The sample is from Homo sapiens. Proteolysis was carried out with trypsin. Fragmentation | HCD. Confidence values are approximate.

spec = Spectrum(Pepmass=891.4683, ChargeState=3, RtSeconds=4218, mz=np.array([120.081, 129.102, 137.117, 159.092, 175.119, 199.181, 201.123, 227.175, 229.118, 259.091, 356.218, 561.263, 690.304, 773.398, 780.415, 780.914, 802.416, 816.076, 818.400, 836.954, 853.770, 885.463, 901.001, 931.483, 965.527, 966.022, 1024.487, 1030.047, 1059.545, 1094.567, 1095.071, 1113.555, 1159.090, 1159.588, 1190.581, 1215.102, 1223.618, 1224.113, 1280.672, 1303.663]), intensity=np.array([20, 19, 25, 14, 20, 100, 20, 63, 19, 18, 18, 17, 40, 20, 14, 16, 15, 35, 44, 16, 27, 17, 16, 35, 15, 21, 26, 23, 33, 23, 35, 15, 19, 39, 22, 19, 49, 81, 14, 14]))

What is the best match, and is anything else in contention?
LLEEEEEKLKQLMQLKEEQER
Chance of being right: 0.99
Runners-up: none

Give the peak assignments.
y1 at 175.119; y4 at 561.263; y5 at 690.304; y6 at 818.400; y7 at 931.483; y8 at 1059.545; y9 at 1190.581; y10 at 1303.663; y12++ at 780.415; y13++ at 836.954; y14++ at 901.001; y15++ at 965.527; y16++ at 1030.047; y17++ at 1094.567; y18++ at 1159.090; y19++ at 1223.618; y19+++ at 816.076; y20+++ at 853.770; b2 at 227.175; b3 at 356.218; y19-NH3++ at 1215.102; a2 at 199.181; precursor-H2O+++ at 885.463; int EE at 259.091; y12++ isotope at 780.914; y15++ isotope at 966.022; y17++ isotope at 1095.071; y18++ isotope at 1159.588; y19++ isotope at 1224.113